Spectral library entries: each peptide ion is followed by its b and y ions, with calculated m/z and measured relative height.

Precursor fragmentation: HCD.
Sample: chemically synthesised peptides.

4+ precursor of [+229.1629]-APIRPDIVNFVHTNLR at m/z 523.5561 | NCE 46
175.119 17 y1
288.203 4 y2
301.207 21 b1
320.680 5 y5(2+)
334.226 6 b4(2+)
398.260 3 b2
402.246 7 y3
440.266 100 b6(2+)
496.808 21 b7(2+)
503.294 28 y4
511.344 5 b3
546.342 15 b8(2+)
603.364 40 b9(2+)
640.353 26 y5
667.445 1 b4
676.898 4 b10(2+)
726.432 1 b11(2+)
739.421 4 y6
879.525 4 b6
886.489 1 y7
992.609 1 b7
1000.532 1 y8
1091.677 1 b8
1205.720 4 b9

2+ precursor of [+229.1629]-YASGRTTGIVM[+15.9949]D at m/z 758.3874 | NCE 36
134.045 3 y1
281.080 35 y2
380.149 11 y3
393.234 45 b1
433.240 5 b6(2+)
464.271 20 b2
483.764 6 b7(2+)
512.275 23 b8(2+)
551.303 15 b3
568.817 62 b9(2+)
608.324 4 b4
618.351 100 b10(2+)
691.869 23 b11(2+)
764.425 5 b5
1023.542 5 b8
1052.504 6 y10
1123.541 10 y11
1136.626 14 b9
1235.695 10 b10

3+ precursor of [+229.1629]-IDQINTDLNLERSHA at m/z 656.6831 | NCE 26
470.247 75 y4
586.340 100 b3
599.290 50 y5
699.424 75 b4
712.374 50 y6
813.467 25 b5
826.417 75 y7
871.468 25 b13(2+)
1029.541 50 b7

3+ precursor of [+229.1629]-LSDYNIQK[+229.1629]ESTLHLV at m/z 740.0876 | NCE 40
118.086 3 y1
231.170 18 y2
343.254 34 b1
368.229 23 y3
430.286 12 b2
481.313 3 y4
545.313 100 b3
669.393 4 y6
708.377 38 b4
710.914 29 b8(2+)
775.435 47 b9(2+)
818.951 60 b10(2+)
822.419 85 b5
869.475 81 b11(2+)
926.017 20 b12(2+)
935.504 19 b6
1063.562 12 b7

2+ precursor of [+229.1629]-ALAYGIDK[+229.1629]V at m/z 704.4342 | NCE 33
301.207 53 b1
414.291 54 b2
475.344 100 y2
485.328 58 b3
590.371 18 y3
645.895 34 b8(2+)
648.392 32 b4
705.413 23 b5
760.477 38 y5
818.497 10 b6
923.540 30 y6
933.524 49 b7
994.577 29 y7
1107.661 18 y8

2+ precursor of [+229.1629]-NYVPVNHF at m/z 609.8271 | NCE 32
303.145 29 y2
344.213 5 b1
417.188 8 y3
507.276 28 b2
527.288 9 b7(2+)
606.345 100 b3
613.309 11 y5
703.398 7 b4
802.466 29 b5
916.509 66 b6

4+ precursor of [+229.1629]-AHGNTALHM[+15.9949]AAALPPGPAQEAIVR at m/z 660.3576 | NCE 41
175.119 38 y1
248.147 2 b3(2+)
274.187 7 y2
301.207 11 b1
305.169 6 b4(2+)
344.524 9 b8(3+)
355.693 12 b5(2+)
387.271 8 y3
391.211 30 b6(2+)
393.536 21 b9(3+)
417.215 21 b10(3+)
438.266 10 b2
440.894 8 b11(3+)
442.253 16 y8(2+)
447.753 21 b7(2+)
458.309 31 y4
470.764 4 y9(2+)
495.288 4 b3
516.283 100 b8(2+)
519.291 30 y10(2+)
567.817 43 y11(2+)
587.351 27 y5
589.801 87 b9(2+)
609.331 5 b4
625.319 71 b10(2+)
660.838 90 b11(2+)
696.356 40 b12(2+)
710.378 9 b5
715.410 29 y6
752.898 4 b13(2+)
781.415 33 b6
786.447 24 y7
883.500 27 y8
894.500 60 b7
940.521 34 y9
1031.558 5 b8
1037.574 54 y10
1134.627 5 y11

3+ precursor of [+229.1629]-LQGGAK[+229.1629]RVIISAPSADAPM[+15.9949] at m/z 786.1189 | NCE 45
166.053 49 y1
263.106 100 y2
334.143 3 y3
343.254 11 b1
471.313 5 b2
507.329 1 b6(2+)
528.334 3 b3
585.380 5 b7(2+)
634.914 3 b8(2+)
656.393 1 b5
691.456 4 b9(2+)
747.998 3 b10(2+)
791.514 5 b11(2+)
827.032 2 b12(2+)
919.075 1 b14(2+)
1012.107 2 b16(2+)